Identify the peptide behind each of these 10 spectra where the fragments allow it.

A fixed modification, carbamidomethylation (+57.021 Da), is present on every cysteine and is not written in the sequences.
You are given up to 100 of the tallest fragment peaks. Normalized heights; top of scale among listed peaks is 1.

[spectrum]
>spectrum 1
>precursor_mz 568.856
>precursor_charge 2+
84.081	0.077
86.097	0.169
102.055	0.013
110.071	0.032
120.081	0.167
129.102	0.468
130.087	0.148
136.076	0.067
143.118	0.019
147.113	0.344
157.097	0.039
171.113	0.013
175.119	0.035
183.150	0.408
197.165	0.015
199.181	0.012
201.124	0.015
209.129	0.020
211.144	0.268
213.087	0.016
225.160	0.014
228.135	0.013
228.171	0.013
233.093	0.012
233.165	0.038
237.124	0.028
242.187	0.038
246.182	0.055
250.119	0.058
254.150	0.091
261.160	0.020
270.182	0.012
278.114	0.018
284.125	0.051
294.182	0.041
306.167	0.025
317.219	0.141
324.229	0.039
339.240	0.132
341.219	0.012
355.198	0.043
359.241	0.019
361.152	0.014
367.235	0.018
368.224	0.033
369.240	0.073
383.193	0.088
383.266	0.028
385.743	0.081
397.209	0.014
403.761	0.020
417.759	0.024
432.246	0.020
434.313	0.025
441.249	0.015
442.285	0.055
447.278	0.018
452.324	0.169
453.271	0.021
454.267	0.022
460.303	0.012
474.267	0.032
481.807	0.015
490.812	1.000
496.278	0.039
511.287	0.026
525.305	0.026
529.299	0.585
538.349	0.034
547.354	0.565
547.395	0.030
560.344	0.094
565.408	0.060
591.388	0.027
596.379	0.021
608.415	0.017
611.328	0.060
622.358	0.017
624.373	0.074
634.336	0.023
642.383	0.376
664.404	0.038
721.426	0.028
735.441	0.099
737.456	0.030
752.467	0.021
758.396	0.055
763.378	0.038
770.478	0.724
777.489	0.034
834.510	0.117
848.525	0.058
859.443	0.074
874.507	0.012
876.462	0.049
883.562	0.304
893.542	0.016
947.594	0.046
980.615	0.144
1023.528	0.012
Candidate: (+42.01)-LPIKIPDAVK picked at isotope +1 (highly likely)
Molecular formula: C54H94N12O14
Matched peaks: 147.113 is y1 +K; 246.182 is y2 +V; 317.219 is y3 +A; 432.246 is y4 +D; 529.299 is y5 +P; 642.383 is y6 +I; 770.478 is y7 +K; 385.743 is y7^2; 883.562 is y8 +I; 442.285 is y8^2; 980.615 is y9 +P; 490.812 is y9^2; 129.102 is y1-18; 130.087 is y1-17; 228.171 is y2-18; 511.287 is y5-18; 624.373 is y6-18; 752.467 is y7-18; 481.807 is y9-18^2; 225.160 is a2; 143.118 is internal-AV-28; 171.113 is internal-AV; 183.150 is internal-PI-28; 211.144 is internal-PI; 213.087 is internal-PD; 242.187 is internal-IK; 284.125 is internal-PDA; 339.240 is internal-PIK; 383.193 is internal-PDAV; 397.209 is internal-IPDA; 452.324 is internal-PIKI; 454.267 is internal-KIPD; 664.404 is internal-PIKIPD; 84.081 is immonium K-17; 86.097 is immonium L/I

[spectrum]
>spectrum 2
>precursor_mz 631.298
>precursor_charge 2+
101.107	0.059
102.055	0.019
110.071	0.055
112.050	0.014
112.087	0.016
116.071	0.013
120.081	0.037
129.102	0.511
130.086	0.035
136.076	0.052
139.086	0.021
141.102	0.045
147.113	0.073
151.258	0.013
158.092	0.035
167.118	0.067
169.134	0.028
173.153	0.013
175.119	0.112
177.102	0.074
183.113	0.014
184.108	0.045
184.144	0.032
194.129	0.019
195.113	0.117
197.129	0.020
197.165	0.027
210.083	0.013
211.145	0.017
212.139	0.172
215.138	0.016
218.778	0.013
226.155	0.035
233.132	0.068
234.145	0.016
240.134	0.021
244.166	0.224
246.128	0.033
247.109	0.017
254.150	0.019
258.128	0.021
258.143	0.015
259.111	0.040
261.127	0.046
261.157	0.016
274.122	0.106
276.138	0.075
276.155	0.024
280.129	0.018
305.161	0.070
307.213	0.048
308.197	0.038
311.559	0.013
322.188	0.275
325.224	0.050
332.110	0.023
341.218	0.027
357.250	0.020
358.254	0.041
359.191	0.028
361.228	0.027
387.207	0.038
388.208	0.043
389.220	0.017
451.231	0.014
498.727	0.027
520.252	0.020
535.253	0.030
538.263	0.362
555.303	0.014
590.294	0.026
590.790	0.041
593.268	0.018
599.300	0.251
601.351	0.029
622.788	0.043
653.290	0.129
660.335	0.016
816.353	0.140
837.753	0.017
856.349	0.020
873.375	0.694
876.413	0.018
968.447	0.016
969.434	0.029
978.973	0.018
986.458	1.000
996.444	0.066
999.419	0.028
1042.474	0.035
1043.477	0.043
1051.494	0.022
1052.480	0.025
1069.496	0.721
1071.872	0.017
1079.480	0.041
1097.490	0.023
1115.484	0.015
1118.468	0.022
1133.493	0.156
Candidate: unknown

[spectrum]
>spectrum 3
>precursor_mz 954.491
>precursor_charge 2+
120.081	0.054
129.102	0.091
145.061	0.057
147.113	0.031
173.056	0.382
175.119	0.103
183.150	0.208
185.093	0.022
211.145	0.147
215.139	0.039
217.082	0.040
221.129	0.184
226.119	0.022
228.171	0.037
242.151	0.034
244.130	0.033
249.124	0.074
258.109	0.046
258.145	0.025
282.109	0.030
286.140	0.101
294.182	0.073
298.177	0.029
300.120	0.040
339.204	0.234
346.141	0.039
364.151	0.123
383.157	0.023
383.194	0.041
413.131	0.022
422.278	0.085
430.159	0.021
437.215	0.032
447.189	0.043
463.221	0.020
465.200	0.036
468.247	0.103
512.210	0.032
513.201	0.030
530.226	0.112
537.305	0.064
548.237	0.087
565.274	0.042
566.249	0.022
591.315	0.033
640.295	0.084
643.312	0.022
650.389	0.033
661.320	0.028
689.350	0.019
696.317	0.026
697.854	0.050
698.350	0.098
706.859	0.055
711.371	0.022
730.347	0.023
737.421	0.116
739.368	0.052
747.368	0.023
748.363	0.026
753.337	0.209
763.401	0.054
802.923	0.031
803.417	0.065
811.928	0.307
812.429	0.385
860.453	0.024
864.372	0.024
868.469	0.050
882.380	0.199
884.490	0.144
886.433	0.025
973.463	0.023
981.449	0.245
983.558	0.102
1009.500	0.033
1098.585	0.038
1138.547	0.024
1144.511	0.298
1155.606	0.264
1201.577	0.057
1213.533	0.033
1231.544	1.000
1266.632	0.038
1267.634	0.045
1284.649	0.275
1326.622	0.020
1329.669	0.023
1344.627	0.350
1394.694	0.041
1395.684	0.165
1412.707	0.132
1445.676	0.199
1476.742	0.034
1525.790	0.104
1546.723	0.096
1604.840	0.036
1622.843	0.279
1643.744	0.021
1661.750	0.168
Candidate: (+42.01)-EIPLQEGDVFSLDKFK picked at isotope +1 (almost certain)
Molecular formula: C88H135N19O28
Matched peaks: 147.113 is y1 +K; 294.182 is y2 +F; 422.278 is y3 +K; 537.305 is y4 +D; 650.389 is y5 +L; 737.421 is y6 +S; 884.490 is y7 +F; 983.558 is y8 +V; 1098.585 is y9 +D; 1155.606 is y10 +G; 1284.649 is y11 +E; 1412.707 is y12 +Q; 706.859 is y12^2; 1525.790 is y13 +L; 763.401 is y13^2; 1622.843 is y14 +P; 811.928 is y14^2; 868.469 is y15^2 +I; 129.102 is y1-18; 1266.632 is y11-18; 1267.634 is y11-17; 1394.694 is y12-18; 1395.684 is y12-17; 697.854 is y12-18^2; 698.350 is y12-17^2; 1604.840 is y14-18; 802.923 is y14-18^2; 803.417 is y14-17^2; 339.204 is internal-PLQ; 430.159 is internal-QEGD; 463.221 is internal-FSLD; 468.247 is internal-PLQE; 640.295 is internal-PLQEGD; 120.081 is immonium F; 812.429 is y14^2+i

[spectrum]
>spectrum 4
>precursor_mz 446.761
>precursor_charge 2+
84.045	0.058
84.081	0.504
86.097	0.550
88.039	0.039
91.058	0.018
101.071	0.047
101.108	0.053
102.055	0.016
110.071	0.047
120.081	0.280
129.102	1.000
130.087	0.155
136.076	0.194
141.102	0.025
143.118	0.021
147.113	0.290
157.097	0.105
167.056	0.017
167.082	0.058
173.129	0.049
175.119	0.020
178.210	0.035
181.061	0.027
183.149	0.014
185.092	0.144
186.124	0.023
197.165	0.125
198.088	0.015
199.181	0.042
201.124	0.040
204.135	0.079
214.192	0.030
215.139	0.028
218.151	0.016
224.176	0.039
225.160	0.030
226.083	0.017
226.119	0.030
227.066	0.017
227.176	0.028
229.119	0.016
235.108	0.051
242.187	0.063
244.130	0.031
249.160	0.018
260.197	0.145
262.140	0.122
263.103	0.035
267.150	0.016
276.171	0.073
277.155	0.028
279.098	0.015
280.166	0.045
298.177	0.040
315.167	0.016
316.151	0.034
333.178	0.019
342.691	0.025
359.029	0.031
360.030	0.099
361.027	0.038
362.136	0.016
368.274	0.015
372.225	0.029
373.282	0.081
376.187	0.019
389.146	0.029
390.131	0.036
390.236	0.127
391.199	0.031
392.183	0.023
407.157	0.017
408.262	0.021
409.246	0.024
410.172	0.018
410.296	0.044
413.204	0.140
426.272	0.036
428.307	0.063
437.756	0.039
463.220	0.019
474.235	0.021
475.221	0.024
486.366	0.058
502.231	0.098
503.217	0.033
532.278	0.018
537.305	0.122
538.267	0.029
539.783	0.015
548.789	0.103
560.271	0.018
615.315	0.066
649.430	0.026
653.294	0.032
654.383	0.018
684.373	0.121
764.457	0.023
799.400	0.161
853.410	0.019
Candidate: KFN(+0.98)EIIK (almost certain)
Molecular formula: C42H69N9O12
Matched peaks: 147.113 is y1 +K; 260.197 is y2 +I; 373.282 is y3 +I; 276.171 is b2 +KF; 391.199 is b3 +N(+0.98); 129.102 is y1-18; 130.087 is y1-17; 242.187 is y2-18; 502.231 is b4-18; 503.217 is b4-17; 615.315 is b5-18; 101.108 is a1; 437.756 is precursor-18^2; 84.045 is immonium E-18; 84.081 is immonium K-17; 86.097 is immonium L/I; 102.055 is immonium E; 120.081 is immonium F

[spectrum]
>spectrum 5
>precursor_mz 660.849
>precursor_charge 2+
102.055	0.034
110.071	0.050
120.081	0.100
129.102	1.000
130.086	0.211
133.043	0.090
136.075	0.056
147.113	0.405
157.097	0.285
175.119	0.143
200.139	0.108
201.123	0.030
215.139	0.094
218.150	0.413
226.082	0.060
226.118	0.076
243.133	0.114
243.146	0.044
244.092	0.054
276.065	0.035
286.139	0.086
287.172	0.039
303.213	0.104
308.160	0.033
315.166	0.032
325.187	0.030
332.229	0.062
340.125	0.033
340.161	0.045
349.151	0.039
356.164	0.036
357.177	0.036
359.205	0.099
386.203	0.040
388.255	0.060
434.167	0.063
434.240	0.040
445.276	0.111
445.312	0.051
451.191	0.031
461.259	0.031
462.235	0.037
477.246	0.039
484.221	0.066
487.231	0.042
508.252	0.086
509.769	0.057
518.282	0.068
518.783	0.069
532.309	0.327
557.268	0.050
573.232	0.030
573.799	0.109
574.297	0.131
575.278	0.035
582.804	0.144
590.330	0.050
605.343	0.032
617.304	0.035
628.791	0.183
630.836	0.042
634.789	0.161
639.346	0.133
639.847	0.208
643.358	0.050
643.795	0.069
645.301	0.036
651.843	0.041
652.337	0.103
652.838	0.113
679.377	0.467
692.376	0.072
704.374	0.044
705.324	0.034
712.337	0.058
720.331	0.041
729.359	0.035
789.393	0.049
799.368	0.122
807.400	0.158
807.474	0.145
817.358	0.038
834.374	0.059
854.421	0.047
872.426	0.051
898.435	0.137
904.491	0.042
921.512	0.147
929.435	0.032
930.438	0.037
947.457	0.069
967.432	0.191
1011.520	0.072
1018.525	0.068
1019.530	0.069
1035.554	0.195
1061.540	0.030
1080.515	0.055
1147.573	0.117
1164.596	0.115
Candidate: (+42.01)-IENNKFSGGIAK picked at isotope +1 (highly likely)
Molecular formula: C58H94N16O19
Matched peaks: 147.113 is y1 +K; 218.150 is y2 +A; 388.255 is y4 +GI; 445.276 is y5 +G; 532.309 is y6 +S; 679.377 is y7 +F; 807.474 is y8 +K; 921.512 is y9 +N; 461.259 is y9^2; 1035.554 is y10 +N; 518.282 is y10^2; 1164.596 is y11 +E; 582.804 is y11^2; 129.102 is y1-18; 130.086 is y1-17; 200.139 is y2-18; 201.123 is y2-17; 904.491 is y9-17; 1018.525 is y10-17; 509.769 is y10-17^2; 1147.573 is y11-17; 573.799 is y11-18^2; 651.843 is precursor-17^2; 315.166 is internal-SGGI; 349.151 is internal-FSGG; 477.246 is internal-NKFS; 102.055 is immonium E; 120.081 is immonium F; 518.783 is y10^2+i; 574.297 is y11-18^2+i; 652.337 is precursor-17^2+i; 652.838 is precursor-17^2+2i; 1019.530 is y10-17+i

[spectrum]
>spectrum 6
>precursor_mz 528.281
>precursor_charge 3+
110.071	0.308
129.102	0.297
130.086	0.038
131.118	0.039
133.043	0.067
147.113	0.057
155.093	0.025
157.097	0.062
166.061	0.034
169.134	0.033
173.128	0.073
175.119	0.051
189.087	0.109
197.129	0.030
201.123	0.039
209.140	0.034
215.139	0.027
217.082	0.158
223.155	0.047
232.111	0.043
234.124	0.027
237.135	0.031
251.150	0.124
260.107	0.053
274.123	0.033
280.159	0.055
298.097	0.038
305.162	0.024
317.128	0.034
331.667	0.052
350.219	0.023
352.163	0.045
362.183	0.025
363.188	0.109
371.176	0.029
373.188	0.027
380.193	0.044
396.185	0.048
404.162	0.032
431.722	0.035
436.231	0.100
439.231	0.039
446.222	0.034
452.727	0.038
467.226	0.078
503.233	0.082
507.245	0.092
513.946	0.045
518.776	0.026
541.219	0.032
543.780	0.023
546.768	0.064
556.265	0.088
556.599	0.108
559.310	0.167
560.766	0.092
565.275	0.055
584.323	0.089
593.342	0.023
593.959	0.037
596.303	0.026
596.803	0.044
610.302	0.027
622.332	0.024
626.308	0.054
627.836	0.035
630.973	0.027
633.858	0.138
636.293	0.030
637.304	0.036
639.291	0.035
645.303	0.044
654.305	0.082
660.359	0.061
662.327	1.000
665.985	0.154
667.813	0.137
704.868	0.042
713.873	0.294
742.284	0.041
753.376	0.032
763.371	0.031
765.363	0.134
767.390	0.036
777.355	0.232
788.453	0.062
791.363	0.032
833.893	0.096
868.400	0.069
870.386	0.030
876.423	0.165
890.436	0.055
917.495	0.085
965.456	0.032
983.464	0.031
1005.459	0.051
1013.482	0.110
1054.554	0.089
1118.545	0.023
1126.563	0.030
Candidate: (+42.01)-LCVLHEKTPVSEK picked at isotope +1 (almost certain)
Molecular formula: C69H116N18O22S
Matched peaks: 147.113 is y1 +K; 363.188 is y3 +SE; 559.310 is y5 +PV; 280.159 is y5^2; 660.359 is y6 +T; 788.453 is y7 +K; 917.495 is y8 +E; 1054.554 is y9 +H; 584.323 is y10^2 +L; 633.858 is y11^2 +V; 713.873 is y12^2 +C; 129.102 is y1-18; 130.086 is y1-17; 518.776 is y9-18^2; 704.868 is y12-18^2; 350.219 is internal-VLH; 362.183 is internal-LHE-18; 373.188 is internal-CVL; 380.193 is internal-LHE; 110.071 is immonium H; 133.043 is immonium C(cam)

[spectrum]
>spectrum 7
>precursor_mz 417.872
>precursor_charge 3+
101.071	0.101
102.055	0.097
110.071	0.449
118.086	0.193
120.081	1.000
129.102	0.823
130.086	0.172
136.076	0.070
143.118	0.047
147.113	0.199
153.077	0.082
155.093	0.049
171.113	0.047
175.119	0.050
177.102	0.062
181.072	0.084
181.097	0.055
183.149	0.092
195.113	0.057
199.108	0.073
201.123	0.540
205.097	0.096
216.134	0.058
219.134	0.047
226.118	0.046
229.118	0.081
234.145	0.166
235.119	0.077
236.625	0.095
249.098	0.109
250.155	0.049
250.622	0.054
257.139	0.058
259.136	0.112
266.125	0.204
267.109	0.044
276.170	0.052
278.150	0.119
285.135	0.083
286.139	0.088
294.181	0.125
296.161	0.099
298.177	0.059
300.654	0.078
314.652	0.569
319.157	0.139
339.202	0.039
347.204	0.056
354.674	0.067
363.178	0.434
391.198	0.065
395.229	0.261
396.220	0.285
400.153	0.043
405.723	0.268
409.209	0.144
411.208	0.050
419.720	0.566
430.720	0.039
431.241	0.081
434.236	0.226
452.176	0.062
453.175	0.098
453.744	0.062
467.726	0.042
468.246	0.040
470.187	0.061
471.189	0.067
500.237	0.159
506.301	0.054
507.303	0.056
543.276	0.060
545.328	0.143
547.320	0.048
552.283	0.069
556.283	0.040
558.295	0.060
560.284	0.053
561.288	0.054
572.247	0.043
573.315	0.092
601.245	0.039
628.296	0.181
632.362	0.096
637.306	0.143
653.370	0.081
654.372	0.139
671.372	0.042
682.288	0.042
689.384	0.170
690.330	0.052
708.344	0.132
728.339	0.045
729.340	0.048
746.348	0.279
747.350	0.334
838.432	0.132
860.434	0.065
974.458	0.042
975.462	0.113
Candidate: unassigned

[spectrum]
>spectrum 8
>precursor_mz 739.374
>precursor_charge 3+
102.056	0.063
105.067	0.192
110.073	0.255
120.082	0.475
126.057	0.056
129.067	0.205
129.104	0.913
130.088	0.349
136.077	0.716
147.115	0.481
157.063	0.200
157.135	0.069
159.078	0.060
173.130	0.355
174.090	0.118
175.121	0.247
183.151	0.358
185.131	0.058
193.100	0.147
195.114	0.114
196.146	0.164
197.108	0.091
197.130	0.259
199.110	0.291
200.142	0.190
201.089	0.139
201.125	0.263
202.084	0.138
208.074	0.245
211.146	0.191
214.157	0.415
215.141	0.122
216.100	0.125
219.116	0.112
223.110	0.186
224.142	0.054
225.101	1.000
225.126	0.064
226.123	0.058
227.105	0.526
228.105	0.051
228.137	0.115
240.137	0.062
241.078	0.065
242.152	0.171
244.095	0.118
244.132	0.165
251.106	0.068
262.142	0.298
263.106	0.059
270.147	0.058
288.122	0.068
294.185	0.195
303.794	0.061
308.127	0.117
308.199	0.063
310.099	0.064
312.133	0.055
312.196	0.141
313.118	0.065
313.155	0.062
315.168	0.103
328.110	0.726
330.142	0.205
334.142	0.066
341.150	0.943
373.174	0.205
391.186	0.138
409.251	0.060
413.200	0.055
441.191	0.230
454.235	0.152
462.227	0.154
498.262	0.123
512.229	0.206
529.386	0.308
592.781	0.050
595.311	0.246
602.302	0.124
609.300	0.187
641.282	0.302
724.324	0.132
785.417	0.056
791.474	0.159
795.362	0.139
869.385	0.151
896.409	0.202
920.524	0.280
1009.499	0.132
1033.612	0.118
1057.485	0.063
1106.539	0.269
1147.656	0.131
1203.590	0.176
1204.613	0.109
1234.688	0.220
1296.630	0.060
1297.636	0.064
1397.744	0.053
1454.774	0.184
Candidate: no peptide assigned

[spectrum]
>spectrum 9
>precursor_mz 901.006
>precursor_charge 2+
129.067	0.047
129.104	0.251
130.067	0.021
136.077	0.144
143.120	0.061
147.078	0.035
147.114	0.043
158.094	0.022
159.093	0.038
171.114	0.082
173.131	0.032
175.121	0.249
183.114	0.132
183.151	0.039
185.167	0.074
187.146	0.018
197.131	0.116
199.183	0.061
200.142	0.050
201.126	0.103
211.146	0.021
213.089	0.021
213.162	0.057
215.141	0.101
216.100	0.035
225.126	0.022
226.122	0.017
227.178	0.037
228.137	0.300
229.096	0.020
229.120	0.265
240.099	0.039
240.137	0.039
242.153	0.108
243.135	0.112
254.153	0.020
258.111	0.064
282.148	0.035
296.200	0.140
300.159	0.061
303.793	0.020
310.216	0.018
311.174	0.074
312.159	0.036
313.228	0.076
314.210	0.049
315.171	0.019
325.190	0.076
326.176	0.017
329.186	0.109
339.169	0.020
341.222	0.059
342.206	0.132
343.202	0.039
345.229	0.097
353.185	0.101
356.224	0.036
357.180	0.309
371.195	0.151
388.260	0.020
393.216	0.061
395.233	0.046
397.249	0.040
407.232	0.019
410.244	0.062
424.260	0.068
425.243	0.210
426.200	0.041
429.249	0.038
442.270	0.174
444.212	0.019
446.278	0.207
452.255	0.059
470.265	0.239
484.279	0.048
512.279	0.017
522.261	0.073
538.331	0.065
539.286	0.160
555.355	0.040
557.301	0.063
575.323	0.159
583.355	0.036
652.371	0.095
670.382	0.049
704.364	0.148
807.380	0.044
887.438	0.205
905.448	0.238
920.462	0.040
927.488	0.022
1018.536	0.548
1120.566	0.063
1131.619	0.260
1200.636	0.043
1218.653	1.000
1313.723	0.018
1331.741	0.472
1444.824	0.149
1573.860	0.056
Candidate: unidentified

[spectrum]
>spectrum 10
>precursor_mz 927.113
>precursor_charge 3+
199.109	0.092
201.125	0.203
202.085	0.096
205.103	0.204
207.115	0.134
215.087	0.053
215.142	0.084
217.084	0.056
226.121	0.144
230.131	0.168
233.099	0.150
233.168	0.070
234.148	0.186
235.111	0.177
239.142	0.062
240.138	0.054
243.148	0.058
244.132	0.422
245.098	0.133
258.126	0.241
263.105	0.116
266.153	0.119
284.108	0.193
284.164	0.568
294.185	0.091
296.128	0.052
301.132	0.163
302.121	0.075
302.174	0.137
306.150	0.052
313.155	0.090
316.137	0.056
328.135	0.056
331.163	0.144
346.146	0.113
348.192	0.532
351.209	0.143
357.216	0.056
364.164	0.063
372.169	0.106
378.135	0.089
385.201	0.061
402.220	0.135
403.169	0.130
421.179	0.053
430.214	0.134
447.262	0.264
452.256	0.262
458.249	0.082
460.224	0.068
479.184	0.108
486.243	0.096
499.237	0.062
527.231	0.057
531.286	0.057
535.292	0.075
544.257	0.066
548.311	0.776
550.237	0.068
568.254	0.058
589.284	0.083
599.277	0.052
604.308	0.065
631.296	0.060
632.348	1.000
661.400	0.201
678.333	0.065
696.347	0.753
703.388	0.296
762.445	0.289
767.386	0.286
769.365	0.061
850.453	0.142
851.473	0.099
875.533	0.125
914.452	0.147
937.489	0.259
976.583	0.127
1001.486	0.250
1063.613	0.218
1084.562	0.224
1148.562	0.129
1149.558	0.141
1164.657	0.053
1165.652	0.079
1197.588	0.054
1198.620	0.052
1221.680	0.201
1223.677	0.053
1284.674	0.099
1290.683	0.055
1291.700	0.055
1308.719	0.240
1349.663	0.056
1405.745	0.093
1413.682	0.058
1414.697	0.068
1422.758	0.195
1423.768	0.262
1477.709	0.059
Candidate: none found

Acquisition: The biological material was derived from Borreliella burgdorferi. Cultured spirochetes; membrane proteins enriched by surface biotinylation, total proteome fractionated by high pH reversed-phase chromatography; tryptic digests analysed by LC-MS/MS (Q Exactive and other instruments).